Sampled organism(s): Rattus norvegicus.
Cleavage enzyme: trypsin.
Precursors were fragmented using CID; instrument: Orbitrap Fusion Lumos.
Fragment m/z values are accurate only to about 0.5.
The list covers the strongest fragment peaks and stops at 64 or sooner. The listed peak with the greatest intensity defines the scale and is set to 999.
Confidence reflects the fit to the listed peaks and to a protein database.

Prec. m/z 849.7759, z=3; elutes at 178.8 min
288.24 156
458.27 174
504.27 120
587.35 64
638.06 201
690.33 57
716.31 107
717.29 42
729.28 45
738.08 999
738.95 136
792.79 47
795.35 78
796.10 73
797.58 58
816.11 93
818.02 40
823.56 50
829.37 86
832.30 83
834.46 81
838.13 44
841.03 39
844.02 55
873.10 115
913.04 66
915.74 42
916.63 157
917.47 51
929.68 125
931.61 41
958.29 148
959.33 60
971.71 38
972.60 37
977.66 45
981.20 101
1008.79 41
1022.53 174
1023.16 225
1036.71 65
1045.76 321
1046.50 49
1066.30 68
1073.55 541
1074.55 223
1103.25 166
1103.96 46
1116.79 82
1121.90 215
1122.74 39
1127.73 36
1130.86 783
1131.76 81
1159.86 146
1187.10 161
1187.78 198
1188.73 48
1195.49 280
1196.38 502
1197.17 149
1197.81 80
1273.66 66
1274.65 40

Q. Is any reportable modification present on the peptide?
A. Yes, a TMT 6/10/11-plex tag on the N-terminus and a TMT 6/10/11-plex tag on K10.

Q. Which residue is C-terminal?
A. R (arginine).

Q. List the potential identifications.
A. {"[TMT6plex]-LDEELEDAEK[TMT6plex]NLGESEIR": 0.99}

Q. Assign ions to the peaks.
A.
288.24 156 y2
458.27 174 b2
504.27 120 y4
587.35 64 b3
638.06 201 y9++
690.33 57 y6
716.31 107 b4
717.29 42 b4 isotope
729.28 45 ?
738.08 999 y11++
738.95 136 ?
792.79 47 ?
795.35 78 y12++
796.10 73 ?
797.58 58 ?
816.11 93 b10++
818.02 40 ?
823.56 50 ?
829.37 86 b5
832.30 83 ?
834.46 81 ?
838.13 44 ?
841.03 39 ?
844.02 55 ?
873.10 115 b11++
913.04 66 ?
915.74 42 ?
916.63 157 y14++
917.47 51 ?
929.68 125 b12++
931.61 41 ?
958.29 148 b13++
959.33 60 ?
971.71 38 ?
972.60 37 ?
977.66 45 ?
981.20 101 y15++
1008.79 41 ?
1022.53 174 b14++
1023.16 225 ?
1036.71 65 ?
1045.76 321 y16++
1046.50 49 ?
1066.30 68 ?
1073.55 541 b7
1074.55 223 b7 isotope
1103.25 166 y17++
1103.96 46 ?
1116.79 82 ?
1121.90 215 ?
1122.74 39 ?
1127.73 36 ?
1130.86 783 b16++
1131.76 81 ?
1159.86 146 ?
1187.10 161 b17++
1187.78 198 ?
1188.73 48 ?
1195.49 280 ?
1196.38 502 ?
1197.17 149 ?
1197.81 80 ?
1273.66 66 b9
1274.65 40 ?

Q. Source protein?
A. 26S proteasome non-ATPase regulatory subunit 6 (Psmd6, Q6PCT9), residues 84 to 101.

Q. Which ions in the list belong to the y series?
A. y2, y4, y6, y9, y11, y12, y14, y15, y16 and y17.

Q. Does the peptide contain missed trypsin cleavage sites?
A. Count: 1. Location: after K10.